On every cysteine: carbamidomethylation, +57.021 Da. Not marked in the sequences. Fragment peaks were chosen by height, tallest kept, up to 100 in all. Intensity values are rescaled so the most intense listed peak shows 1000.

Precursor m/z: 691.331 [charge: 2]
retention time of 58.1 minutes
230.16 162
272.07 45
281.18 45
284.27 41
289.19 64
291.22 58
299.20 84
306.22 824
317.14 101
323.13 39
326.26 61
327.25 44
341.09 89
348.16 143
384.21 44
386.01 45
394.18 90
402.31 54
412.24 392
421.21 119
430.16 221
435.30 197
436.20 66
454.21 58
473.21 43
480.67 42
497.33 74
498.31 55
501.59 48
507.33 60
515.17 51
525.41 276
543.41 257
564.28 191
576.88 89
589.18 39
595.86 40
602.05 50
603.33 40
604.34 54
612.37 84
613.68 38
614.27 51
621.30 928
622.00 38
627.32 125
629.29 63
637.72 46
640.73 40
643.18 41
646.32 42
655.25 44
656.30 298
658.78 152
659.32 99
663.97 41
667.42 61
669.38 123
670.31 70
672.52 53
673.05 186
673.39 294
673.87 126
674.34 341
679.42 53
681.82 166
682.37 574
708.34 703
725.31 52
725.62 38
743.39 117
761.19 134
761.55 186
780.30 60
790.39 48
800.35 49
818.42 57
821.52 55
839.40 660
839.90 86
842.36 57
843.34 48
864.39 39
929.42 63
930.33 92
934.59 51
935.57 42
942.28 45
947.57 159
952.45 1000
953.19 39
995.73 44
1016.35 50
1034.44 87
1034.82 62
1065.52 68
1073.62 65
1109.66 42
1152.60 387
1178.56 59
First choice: SAASIIMSGESGSGK 99%
Modified residues: none
Theoretical neutral mass: 1380.6555 Da
Backbone bonds with an ion: 12 of 14
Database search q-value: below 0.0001
Organism: Prymnesium parvum
Neutral mass: 1380.647 Da
Residues whose order the peaks leave open: S1-A2, G14-K15
Annotated peaks:
- b3, 230.16
- a4, 289.19
- y3, 291.22
- b4-H2O, 299.20
- b4, 317.14
- y4, 348.16
- a5, 402.31
- b5-H2O, 412.24
- b5, 430.16
- y5, 435.30
- y5 13C, 436.20
- b6-H2O, 525.41
- b6, 543.41
- y6, 564.28
- y12++, 576.88
- y13++, 612.37
- y7, 621.30
- b7-H2O, 656.30
- b7, 674.34
- precursor-H2O++, 682.37
- y8, 708.34
- b8-H2O, 743.39
- b8, 761.55
- a9, 790.39
- b9-H2O, 800.35
- b9, 818.42
- y9, 839.40
- b10-H2O, 929.42
- b10, 947.57
- y10, 952.45
- b11, 1034.44
- y11, 1065.52
- y12, 1152.60
- b13, 1178.56

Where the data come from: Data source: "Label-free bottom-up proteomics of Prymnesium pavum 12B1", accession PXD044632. The sample originates from Prymnesium parvum. Experimental condition: strain: 12B1; material: lyophilized cell pellet; extract: tryptic peptides (urea/SDS lysate). The peptides come from proteins digested with trypsin. For these measurements the instrument was Orbitrap Fusion and fragmentation was done by CID. Expect fragment mass errors of up to 0.5 m/z.